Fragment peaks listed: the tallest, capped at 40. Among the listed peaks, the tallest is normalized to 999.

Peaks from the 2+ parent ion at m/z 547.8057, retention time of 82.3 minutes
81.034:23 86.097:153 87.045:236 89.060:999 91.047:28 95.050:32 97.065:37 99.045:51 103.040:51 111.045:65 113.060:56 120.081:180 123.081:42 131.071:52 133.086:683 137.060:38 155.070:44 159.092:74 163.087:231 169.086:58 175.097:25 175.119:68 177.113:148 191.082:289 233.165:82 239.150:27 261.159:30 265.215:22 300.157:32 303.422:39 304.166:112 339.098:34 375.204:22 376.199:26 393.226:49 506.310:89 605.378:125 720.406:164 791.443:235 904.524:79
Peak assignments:
y1: 175.119
y3: 393.226
y4: 506.310
y5: 605.378
y6: 720.406
y7: 791.443
y8: 904.524
b1: 191.082
b2: 304.166
b3: 375.204
y3-NH3: 376.199
a1: 163.087
LAD internal: 300.157
immonium L/I: 86.097
immonium F: 120.081
Candidates, best first:
1. [Carbamyl]-FLADVIFAR, fairly high, 90%
Calculated mass: 1093.5920 Da
Share of listed intensity explained: 38%
Backbone bonds with an ion: 7 of 8
Residues whose order the peaks leave open: F7-A8

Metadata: Sample origin: Candidatus Nitrospira inopinata. Cleavage enzyme: trypsin. Measured on Q Exactive HF (HCD).